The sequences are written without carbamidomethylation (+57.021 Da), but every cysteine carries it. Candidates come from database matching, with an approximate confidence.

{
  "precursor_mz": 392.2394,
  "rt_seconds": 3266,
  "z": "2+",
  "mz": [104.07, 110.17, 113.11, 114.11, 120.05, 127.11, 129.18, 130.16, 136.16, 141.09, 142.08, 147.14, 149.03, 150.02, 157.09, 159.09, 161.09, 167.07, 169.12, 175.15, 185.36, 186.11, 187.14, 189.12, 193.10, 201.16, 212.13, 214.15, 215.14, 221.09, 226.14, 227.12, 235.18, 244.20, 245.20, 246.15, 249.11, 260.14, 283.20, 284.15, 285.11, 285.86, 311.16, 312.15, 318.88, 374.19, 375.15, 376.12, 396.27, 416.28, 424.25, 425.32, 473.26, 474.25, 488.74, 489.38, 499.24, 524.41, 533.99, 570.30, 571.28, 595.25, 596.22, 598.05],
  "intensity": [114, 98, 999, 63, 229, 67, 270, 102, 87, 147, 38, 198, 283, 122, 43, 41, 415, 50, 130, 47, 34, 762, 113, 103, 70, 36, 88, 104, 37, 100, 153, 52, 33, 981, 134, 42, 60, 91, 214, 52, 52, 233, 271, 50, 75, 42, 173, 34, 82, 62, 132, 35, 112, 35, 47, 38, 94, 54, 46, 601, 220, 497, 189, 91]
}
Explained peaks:
- 186.11: a2
- 570.30: y6
- 311.16: b3
- 285.86: y6^2+
- 571.28: y6 iso1
- 283.20: a3
- 147.14: y1
- 473.26: y5
- 214.15: b2
- 260.14: y2
- 416.28: y4
- 524.41: b6
- 474.25: y5 iso1
Peptide matches:
- NVPGGVLK (98%)
Elemental formula: C35H62N10O10
Monoisotopic mass: 782.4650 Da
Error: -1.0 ppm
Intensity explained: 29%
Neutral mass: 782.464 Da

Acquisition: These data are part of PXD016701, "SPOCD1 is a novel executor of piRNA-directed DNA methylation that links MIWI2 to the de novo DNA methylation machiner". Derived from Mus musculus. The study asks how the piRNA-guided protein MIWI2 directs de novo DNA methylation of young transposable elements in male foetal germ cells. Anti-HA affinity purifications from foetal testes of mice carrying HA-tagged SPOCD1 were compared with the same purification from wild-type testes to find SPOCD1-associated proteins, with lysates treated with benzonase. The sample: material: foetal testis; time: embryonic day 16.5; genotype: Spocd1 HA-tagged (Spocd1HA/+); treatment: benzonase; extract: anti-HA immunoprecipitation. Protease for the digest: trypsin. Fragment spectra were generated by HCD and measured on Orbitrap Fusion Lumos. The fragment scans are low resolution (about ±0.5 m/z).